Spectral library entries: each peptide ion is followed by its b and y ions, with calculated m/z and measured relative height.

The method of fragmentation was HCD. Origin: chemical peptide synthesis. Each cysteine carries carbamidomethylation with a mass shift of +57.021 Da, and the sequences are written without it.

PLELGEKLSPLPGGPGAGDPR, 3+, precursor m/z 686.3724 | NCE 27
(175.119, 1) = y1
(211.144, 10) = b2
(272.172, 100) = y2
(335.169, 3) = y7^2+
(340.187, 9) = b3
(363.680, 1) = y8^2+
(384.219, 1) = b7^2+
(440.717, 25) = y10^2+
(444.220, 1) = y4
(453.271, 5) = b4
(484.277, 1) = b9^2+
(497.259, 1) = y11^2+
(510.292, 1) = b5
(532.803, 6) = b10^2+
(545.786, 1) = y12^2+
(572.279, 1) = y6
(589.345, 8) = b11^2+
(637.871, 1) = b12^2+
(639.335, 4) = b6
(666.382, 1) = b13^2+
(669.331, 6) = y7
(694.893, 2) = b14^2+
(709.891, 1) = y15^2+
(726.353, 3) = y8
(767.430, 2) = b7
(771.930, 1) = b16^2+
(774.412, 1) = y16^2+
(783.374, 6) = y9
(802.923, 4) = y17^2+
(807.448, 1) = b17^2+
(859.465, 3) = y18^2+
(880.427, 23) = y10
(893.473, 10) = b19^2+
(923.987, 6) = y19^2+
(967.546, 7) = b9
(980.529, 2) = y20^2+
(993.511, 1) = y11
(1064.599, 1) = b10
(1090.564, 2) = y12
(1177.683, 20) = b11
(1290.680, 1) = y14
(1331.757, 1) = b13
(1388.778, 2) = b14

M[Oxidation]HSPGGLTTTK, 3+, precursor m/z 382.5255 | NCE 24
(147.113, 21) = y1
(248.160, 34) = y2
(285.102, 14) = b2
(292.118, 14) = b6^2+
(349.208, 30) = y3
(372.134, 42) = b3
(450.256, 100) = y4
(583.229, 81) = b6
(620.361, 16) = y6

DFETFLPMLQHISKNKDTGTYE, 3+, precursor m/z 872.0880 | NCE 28
(148.060, 7) = y1
(263.103, 22) = b2
(311.124, 4) = y2
(392.145, 13) = b3
(493.193, 10) = b4
(640.261, 4) = b5
(817.413, 6) = y14^2+
(844.429, 9) = b14^2+
(927.405, 4) = y8
(931.459, 100) = y16^2+
(988.001, 31) = y17^2+
(1061.536, 28) = y18^2+
(1112.059, 34) = y19^2+
(1176.581, 10) = y20^2+

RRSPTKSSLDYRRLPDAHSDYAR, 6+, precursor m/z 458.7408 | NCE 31
(157.108, 1) = b2^2+
(175.119, 10) = y1
(200.624, 2) = b3^2+
(205.113, 1) = y3^2+
(246.156, 11) = y2
(299.675, 1) = b5^2+
(306.143, 3) = y5^2+
(313.210, 1) = b2
(344.490, 1) = y9^3+
(363.722, 2) = b6^2+
(374.672, 2) = y6^2+
(400.242, 1) = b3
(407.238, 1) = b7^2+
(409.219, 34) = y3
(410.191, 4) = y7^2+
(431.230, 1) = b11^3+
(434.218, 1) = y11^3+
(483.264, 15) = b12^3+
(516.231, 2) = y9^2+
(524.246, 15) = y4
(535.297, 14) = b13^3+
(540.606, 2) = y13^3+
(564.810, 100) = b10^2+
(578.948, 1) = y14^3+
(598.342, 1) = b5
(611.278, 14) = y5
(643.685, 2) = b16^3+
(667.364, 2) = b17^3+
(717.363, 1) = y18^3+

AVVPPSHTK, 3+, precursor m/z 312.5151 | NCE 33
(147.113, 20) = y1
(171.113, 37) = b2
(248.160, 17) = y2
(285.156, 16) = y5^2+
(333.682, 21) = y6^2+
(385.219, 24) = y3
(472.251, 18) = y4
(569.304, 100) = y5
(666.357, 27) = y6

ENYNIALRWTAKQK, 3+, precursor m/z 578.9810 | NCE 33
(147.113, 19) = y1
(244.093, 19) = b2
(275.171, 19) = y2
(403.266, 7) = y3
(407.156, 2) = b3
(459.269, 12) = y7^2+
(474.303, 9) = y4
(515.811, 28) = y8^2+
(521.199, 1) = b4
(551.330, 100) = y9^2+
(575.351, 7) = y5
(607.872, 45) = y10^2+
(664.893, 57) = y11^2+
(746.425, 37) = y12^2+
(761.430, 5) = y6
(803.447, 9) = y13^2+
(917.532, 1) = y7
(1030.616, 1) = y8
(1101.653, 3) = y9

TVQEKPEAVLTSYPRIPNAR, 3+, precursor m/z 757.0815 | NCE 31
(175.119, 6) = y1
(201.123, 8) = b2
(329.182, 11) = b3
(457.252, 1) = y4
(458.225, 6) = b4
(586.320, 1) = b5
(644.362, 3) = y11^2+
(693.896, 2) = y12^2+
(729.415, 5) = y13^2+
(793.936, 2) = y14^2+
(842.462, 100) = y15^2+
(906.510, 16) = y16^2+
(906.996, 13) = b16^2+
(971.031, 13) = y17^2+
(1035.061, 10) = y18^2+

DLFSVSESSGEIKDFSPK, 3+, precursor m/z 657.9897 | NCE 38
(147.113, 23) = y1
(229.118, 94) = b2
(244.166, 100) = y2
(331.198, 26) = y3
(376.187, 15) = b3
(417.740, 5) = y7^2+
(463.219, 7) = b4
(478.266, 36) = y4
(510.772, 6) = y9^2+
(554.288, 11) = y10^2+
(593.293, 32) = y5
(597.804, 22) = y11^2+
(662.325, 9) = y12^2+
(705.841, 31) = y13^2+
(721.388, 38) = y6
(755.375, 6) = y14^2+
(778.362, 4) = b7
(798.891, 5) = y15^2+
(834.472, 22) = y7
(952.426, 4) = b9
(963.515, 7) = y8
(1020.536, 25) = y9
(1107.568, 24) = y10
(1194.600, 32) = y11
(1323.643, 8) = y12
(1410.675, 17) = y13

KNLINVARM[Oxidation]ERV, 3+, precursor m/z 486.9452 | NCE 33
(118.086, 5) = y1
(243.145, 6) = b2
(274.187, 8) = y2
(292.182, 1) = b5^2+
(353.687, 1) = y5^2+
(356.229, 5) = b3
(389.205, 2) = y6^2+
(403.230, 3) = y3
(438.740, 2) = y7^2+
(469.313, 1) = b4
(495.761, 17) = y8^2+
(552.303, 27) = y9^2+
(583.356, 2) = b5
(593.324, 1) = b10^2+
(608.845, 51) = y10^2+
(665.867, 100) = y11^2+
(682.425, 1) = b6
(753.462, 1) = b7

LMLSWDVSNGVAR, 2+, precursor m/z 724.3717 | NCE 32
(175.119, 13) = y1
(245.132, 91) = b2
(246.156, 5) = y2
(358.216, 13) = b3
(402.246, 10) = y4
(445.248, 10) = b4
(516.289, 9) = y5
(602.309, 8) = y11^2+
(603.321, 58) = y6
(667.830, 1) = y12^2+
(702.389, 62) = y7
(746.354, 2) = b6
(817.416, 100) = y8
(1003.496, 84) = y9
(1090.528, 90) = y10
(1203.612, 38) = y11
(1334.652, 3) = y12

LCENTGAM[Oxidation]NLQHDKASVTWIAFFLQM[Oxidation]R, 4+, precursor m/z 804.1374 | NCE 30
(175.119, 18) = y1
(274.122, 64) = b2
(322.154, 11) = y2
(355.686, 8) = y5^2+
(403.165, 12) = b3
(429.221, 13) = y6^2+
(450.213, 38) = y3
(464.739, 2) = y7^2+
(517.208, 6) = b4
(563.297, 60) = y4
(618.255, 3) = b5
(710.365, 79) = y5
(724.998, 6) = b19^3+
(857.434, 89) = y6
(928.471, 100) = y7
(943.430, 12) = b17^2+
(993.954, 11) = b18^2+
(1041.555, 23) = y8
(1086.994, 12) = b19^2+
(1179.054, 7) = b21^2+
(1227.634, 8) = y9
(1328.682, 6) = y10

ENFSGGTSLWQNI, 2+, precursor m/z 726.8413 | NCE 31
(132.102, 28) = y1
(244.093, 98) = b2
(246.145, 100) = y2
(374.203, 31) = y3
(391.161, 30) = b3
(478.193, 6) = b4
(535.215, 7) = b5
(560.283, 29) = y4
(693.284, 13) = b7
(780.316, 10) = b8
(893.400, 24) = b9
(975.489, 7) = y9
(1079.479, 16) = b10
(1207.538, 12) = b11

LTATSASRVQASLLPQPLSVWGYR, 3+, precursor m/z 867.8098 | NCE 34
(175.119, 28) = y1
(215.139, 16) = b2
(338.182, 4) = y2
(387.224, 3) = b4
(395.204, 6) = y3
(489.264, 4) = y8^2+
(508.280, 4) = b10^2+
(543.799, 3) = b11^2+
(581.283, 10) = y4
(587.315, 4) = b12^2+
(680.352, 4) = y5
(767.383, 15) = y6
(788.426, 7) = b8
(880.468, 7) = y7
(887.495, 5) = b9
(977.520, 100) = y8
(1015.553, 6) = b10
(1086.590, 3) = b11
(1105.579, 9) = y9
(1108.103, 5) = y20^2+
(1158.627, 5) = y21^2+
(1173.622, 14) = b12
(1194.145, 5) = y22^2+
(1202.632, 100) = y10
(1286.706, 21) = b13
(1315.716, 4) = y11
(1399.790, 26) = b14